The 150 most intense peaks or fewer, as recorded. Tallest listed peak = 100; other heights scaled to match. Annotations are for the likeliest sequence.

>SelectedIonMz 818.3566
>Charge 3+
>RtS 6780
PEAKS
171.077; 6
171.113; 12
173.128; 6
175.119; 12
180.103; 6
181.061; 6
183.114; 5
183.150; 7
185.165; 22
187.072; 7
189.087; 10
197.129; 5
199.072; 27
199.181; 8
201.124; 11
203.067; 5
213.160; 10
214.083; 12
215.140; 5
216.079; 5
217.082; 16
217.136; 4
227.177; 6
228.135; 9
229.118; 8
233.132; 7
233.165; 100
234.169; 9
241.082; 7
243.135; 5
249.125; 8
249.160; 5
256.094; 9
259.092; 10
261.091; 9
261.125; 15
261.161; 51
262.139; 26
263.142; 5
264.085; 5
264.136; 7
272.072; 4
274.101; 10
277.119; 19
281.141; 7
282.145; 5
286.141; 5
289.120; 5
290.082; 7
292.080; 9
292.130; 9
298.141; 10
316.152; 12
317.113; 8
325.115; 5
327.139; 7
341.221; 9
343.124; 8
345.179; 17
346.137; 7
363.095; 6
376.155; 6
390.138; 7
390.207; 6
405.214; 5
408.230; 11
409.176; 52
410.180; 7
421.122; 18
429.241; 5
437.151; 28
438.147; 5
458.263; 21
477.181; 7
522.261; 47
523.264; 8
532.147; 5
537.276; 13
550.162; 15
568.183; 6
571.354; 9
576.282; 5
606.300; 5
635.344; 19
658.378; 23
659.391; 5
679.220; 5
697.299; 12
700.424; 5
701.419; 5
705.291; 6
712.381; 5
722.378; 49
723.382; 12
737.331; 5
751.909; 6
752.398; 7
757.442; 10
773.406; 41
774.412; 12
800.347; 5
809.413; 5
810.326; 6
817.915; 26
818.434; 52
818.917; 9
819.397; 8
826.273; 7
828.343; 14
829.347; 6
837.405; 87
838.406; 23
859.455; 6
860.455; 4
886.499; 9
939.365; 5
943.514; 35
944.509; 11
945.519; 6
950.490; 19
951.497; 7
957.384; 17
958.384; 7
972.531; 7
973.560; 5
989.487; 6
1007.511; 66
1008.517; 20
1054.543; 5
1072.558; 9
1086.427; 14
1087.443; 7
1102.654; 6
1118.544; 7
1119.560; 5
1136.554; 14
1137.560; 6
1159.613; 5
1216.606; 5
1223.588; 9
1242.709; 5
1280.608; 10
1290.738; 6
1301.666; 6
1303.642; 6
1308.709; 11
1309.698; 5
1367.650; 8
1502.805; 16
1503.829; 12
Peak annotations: [(171.113, "int. GL"), (173.128, "int. SL-CO"), (183.114, "int. SL-H2O"), (187.072, "int. EG"), (189.087, "int. ES-CO"), (199.072, "int. ES-H2O"), (199.181, "int. LL-CO"), (201.124, "int. SL"), (203.067, "int. DS"), (217.082, "int. ES"), (227.177, "int. LL"), (229.118, "int. LD"), (233.132, "int. LM[+15.9949]-CO"), (233.165, "a2+"), (234.169, "a2+ iso1"), (241.082, "int. EE-H2O"), (249.125, "int. FE-CO"), (259.092, "int. EE"), (261.091, "int. ME"), (261.125, "int. LM[+15.9949]"), (261.161, "b2+"), (262.139, "y2+"), (263.142, "y2+ iso1"), (264.085, "int. C[+57.0215]M-CO"), (272.072, "int. EC[+57.0215]-H2O"), (277.119, "int. FE"), (286.141, "int. GLD"), (290.082, "int. EC[+57.0215]"), (292.080, "int. C[+57.0215]M"), (298.141, "int. LDS-H2O"), (316.152, "int. LDS"), (345.179, "y3-CH4SO+"), (376.155, "int. LM[+15.9949]D"), (390.138, "int. MEE"), (390.207, "int. IFE"), (408.230, "b3+"), (409.176, "y3+"), (410.180, "y3+ iso1"), (421.122, "int. EC[+57.0215]M"), (437.151, "int. FEC[+57.0215]"), (458.263, "y4-CH4SO+"), (522.261, "y4+"), (523.264, "y4+ iso1"), (537.276, "b4+"), (550.162, "int. EC[+57.0215]ME"), (635.344, "y5+"), (658.378, "y6-CH4SO+"), (697.299, "b5+"), (722.378, "y6+"), (723.382, "y6+ iso1"), (773.406, "y7-CH4SO+"), (774.412, "y7-CH4SO+ iso1"), (800.347, "a6+"), (828.343, "b6+"), (829.347, "b6+ iso1"), (837.405, "y7+"), (838.406, "y7+ iso1"), (943.514, "y9-CH4SO+"), (944.509, "y9-CH4SO+ iso1"), (945.519, "y9-CH4SO+ iso2"), (950.490, "y8+"), (951.497, "y8+ iso1"), (957.384, "b7+"), (958.384, "b7+ iso1"), (1007.511, "y9+"), (1008.517, "y9+ iso1"), (1072.558, "y10-CH4SO+"), (1086.427, "b8+"), (1118.544, "y10-H2O+"), (1136.554, "y10+"), (1137.560, "y10+ iso1"), (1216.606, "y12-CH4SO+"), (1223.588, "y11+"), (1280.608, "y12+"), (1303.642, "y13-CH4SO+"), (1367.650, "y13+")]
Proposed peptide: FIFEC[+57.0215]MEESGSEGLDSLLM[+15.9949]DK (prob. 99%)
Mods: carbamidomethylation on C5 and oxidation on M19; Monoisotopic mass: 2452.0484 Da; Intensity explained: 69%; Bonds covered: 18 of 20; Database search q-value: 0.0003; Source protein: Peptidase M20 dimerisation domain-containing protein (A0A8R2APB7); Position in protein: 209-229; Organism: Bombyx mori; Measured neutral mass: 2452.048 Da

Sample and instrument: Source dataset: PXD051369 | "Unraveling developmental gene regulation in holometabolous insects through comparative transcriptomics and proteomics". Sample source (organism): Bombyx mori. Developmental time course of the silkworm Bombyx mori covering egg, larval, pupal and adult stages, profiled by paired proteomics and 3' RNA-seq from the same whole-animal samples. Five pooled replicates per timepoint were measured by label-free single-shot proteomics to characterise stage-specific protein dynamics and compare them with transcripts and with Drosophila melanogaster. Digested with trypsin. Fragment spectra were generated by HCD and measured on Orbitrap Exploris 480.